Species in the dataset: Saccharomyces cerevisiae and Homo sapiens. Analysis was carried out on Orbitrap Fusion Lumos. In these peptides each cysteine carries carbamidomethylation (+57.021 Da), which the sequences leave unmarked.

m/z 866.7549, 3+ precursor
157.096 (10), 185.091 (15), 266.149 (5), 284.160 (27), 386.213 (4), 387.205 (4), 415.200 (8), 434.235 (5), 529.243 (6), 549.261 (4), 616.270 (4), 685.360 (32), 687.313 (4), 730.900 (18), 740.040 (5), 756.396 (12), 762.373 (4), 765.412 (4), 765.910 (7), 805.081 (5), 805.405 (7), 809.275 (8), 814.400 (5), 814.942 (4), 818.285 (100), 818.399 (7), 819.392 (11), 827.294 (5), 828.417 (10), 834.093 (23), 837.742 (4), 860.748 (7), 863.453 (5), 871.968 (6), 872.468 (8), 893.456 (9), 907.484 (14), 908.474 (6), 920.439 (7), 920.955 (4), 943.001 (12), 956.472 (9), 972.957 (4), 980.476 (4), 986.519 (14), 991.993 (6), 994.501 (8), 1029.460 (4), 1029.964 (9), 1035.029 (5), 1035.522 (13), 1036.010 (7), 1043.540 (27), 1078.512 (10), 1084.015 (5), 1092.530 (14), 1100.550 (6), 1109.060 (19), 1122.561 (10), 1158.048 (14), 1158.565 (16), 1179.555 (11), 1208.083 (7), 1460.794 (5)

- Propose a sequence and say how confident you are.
  SPVMNSAANVS(ph)PLKQTHAPTTPNR
Estimated confidence: 0.99
Alternative assignments: none close

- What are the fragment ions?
  157.096 (a2), 185.091 (b2), 266.149 (b3-H2O), 284.160 (b3), 386.213 (y3), 387.205 (a4), 415.200 (b4), 529.243 (b5), 616.270 (b6), 685.360 (y6), 687.313 (b7), 730.900 (y13 2+), 756.396 (y7), 765.412 (y14-H3PO4 2+), 765.910 (y14-H3PO4 2+ isotope), 814.400 (y14 2+), 814.942 (y15-H3PO4 2+), 834.093 (prec-H3PO4 3+), 837.742 (y23 3+), 860.748 (prec-H2O 3+), 871.968 (y16-H3PO4 2+), 872.468 (y16-H3PO4 2+ isotope), 893.456 (y8), 907.484 (y17-H3PO4 2+), 920.955 (y16 2+), 943.001 (y18-H3PO4 2+), 956.472 (y17 2+), 986.519 (y19-H3PO4 2+), 991.993 (y18 2+), 994.501 (y9), 1043.540 (y20-H3PO4 2+), 1084.015 (y20-NH3 2+), 1092.530 (y20 2+), 1109.060 (y21-H3PO4 2+), 1122.561 (y10), 1158.048 (y21 2+), 1158.565 (y21 2+ isotope), 1460.794 (y13)